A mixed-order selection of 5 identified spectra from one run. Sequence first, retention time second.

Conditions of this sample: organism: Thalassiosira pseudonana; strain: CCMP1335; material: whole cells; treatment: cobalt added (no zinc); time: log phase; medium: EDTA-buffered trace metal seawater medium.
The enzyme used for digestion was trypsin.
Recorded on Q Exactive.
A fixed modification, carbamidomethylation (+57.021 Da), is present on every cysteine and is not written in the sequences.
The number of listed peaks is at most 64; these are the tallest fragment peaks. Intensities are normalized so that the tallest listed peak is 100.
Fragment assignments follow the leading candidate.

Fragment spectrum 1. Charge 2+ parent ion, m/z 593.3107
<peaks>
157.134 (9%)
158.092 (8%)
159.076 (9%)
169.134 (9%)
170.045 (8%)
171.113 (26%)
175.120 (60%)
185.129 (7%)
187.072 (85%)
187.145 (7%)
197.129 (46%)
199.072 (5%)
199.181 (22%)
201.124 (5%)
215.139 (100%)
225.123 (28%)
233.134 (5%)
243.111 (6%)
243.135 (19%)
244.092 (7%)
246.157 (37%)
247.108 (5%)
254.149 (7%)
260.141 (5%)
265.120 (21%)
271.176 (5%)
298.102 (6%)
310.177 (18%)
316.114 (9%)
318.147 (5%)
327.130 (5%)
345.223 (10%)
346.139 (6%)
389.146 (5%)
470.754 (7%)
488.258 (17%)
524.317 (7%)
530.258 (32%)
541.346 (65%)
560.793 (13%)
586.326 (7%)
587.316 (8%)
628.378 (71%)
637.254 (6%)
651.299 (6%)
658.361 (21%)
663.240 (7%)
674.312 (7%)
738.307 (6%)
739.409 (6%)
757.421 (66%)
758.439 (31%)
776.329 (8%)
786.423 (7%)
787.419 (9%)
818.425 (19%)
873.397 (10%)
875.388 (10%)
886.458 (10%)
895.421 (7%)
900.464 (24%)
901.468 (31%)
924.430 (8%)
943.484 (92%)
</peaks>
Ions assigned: y1-NH3 158.092; internal GE-CO 159.076; internal PV-CO 169.134; internal LG 171.113; y1 175.120; internal GE 187.072; internal PV 197.129; a2 215.139; b2-H2O 225.123; b2 243.135; y2 246.157; y5^2 271.176; internal GEE-H2O 298.102; internal GEE 316.114; y3 345.223; y5-NH3 524.317; y5 541.346; y6 628.378; y7-H2O 739.409; y7 757.421; y8 886.458; y9 943.484
Possible peptides: {"ELGEESPVVAR": "almost certain"}
Retention time: 43.9 min

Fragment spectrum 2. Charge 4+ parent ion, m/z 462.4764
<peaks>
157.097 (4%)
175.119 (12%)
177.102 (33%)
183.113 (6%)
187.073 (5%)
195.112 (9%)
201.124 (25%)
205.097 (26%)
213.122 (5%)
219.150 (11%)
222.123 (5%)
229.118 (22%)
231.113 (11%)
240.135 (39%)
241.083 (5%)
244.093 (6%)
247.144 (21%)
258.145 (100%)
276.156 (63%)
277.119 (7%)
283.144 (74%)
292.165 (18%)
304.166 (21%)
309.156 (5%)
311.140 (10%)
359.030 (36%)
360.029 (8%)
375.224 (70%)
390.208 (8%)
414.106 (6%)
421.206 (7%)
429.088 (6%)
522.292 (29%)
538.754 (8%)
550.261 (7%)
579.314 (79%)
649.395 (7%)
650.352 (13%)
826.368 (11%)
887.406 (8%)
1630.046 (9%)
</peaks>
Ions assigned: internal GF-CO 177.102; internal VE-CO 201.124; internal GF 205.097; internal FV-CO 219.150; internal VE 229.118; internal NE 244.093; internal FV 247.144; y2-H2O 258.145; y2 276.156; a2 283.144; internal YK 292.165; internal GFV 304.166; b2 311.140; y3 375.224; internal YKE 421.206; y4 522.292; b4-H2O 550.261; y5 579.314; y6 650.352; b6 826.368
Possible peptides: {"FYKEEEKNEAGFVEK": "almost certain"}
Retention time: 137.3 min

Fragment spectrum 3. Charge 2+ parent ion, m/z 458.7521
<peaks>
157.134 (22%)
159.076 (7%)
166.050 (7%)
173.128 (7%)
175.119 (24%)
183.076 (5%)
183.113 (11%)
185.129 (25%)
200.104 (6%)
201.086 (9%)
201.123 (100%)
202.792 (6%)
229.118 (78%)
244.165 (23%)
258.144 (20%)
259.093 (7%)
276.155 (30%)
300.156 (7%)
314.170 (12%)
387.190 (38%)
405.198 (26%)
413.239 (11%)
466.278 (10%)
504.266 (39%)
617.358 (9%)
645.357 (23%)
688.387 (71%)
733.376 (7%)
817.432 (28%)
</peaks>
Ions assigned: internal AI-CO 157.134; internal EA-H2O 183.076; internal AI 185.129; internal EA 201.086; a2 201.123; b2 229.118; y2-H2O 258.144; internal EE 259.093; y2 276.155; b3 300.156; internal EAI 314.170; y3-H2O 387.190; y3 405.198; b4 413.239; y4 504.266; y6 688.387; y7 817.432
Possible peptides: {"VEAIVEEK": "almost certain"}
Retention time: 33.4 min

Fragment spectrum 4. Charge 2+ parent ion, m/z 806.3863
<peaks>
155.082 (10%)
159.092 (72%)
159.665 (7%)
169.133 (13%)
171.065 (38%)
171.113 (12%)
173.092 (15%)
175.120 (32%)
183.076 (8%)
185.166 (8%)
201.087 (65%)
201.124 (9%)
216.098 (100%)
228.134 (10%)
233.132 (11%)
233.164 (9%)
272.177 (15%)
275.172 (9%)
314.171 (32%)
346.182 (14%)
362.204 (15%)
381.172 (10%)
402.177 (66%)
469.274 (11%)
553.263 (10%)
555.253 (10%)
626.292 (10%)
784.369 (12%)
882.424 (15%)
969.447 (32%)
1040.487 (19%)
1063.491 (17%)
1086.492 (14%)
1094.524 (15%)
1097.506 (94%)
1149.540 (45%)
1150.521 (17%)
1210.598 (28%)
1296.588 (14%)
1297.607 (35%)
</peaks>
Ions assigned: immonium W 159.092; internal LG 171.113; b2 216.098; b3 402.177; y5 553.263; b5-NH3 555.253; b6-NH3 626.292; y8 882.424; y9 969.447; y10 1040.487; y11 1097.506; y12 1210.598
Possible peptides: {"TNWLGASVETDSFGK": "almost certain"}
Retention time: 114.3 min

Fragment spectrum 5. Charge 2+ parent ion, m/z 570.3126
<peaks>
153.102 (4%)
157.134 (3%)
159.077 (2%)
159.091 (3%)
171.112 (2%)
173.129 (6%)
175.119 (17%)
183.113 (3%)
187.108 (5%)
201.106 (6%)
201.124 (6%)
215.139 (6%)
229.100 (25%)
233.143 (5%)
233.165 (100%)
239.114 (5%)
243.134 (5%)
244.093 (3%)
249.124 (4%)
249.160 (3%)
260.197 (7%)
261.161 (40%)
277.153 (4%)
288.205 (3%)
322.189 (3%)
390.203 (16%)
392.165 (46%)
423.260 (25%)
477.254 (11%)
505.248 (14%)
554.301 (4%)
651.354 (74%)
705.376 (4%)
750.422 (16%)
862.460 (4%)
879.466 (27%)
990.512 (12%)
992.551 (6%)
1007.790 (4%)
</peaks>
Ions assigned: internal PM-CO 201.106; internal LE-CO 215.139; internal PM 229.100; a2 233.165; internal LE 243.134; internal YL-CO 249.160; y2 260.197; b2 261.161; internal YL 277.153; b3 390.203; internal PMY 392.165; y3 423.260; internal PMYL 505.248; y4 554.301; y5 651.354; y6 750.422; y7 879.466; y8 992.551
Possible peptides: {"FLEVPMYLK": "almost certain"}
Retention time: 138.2 min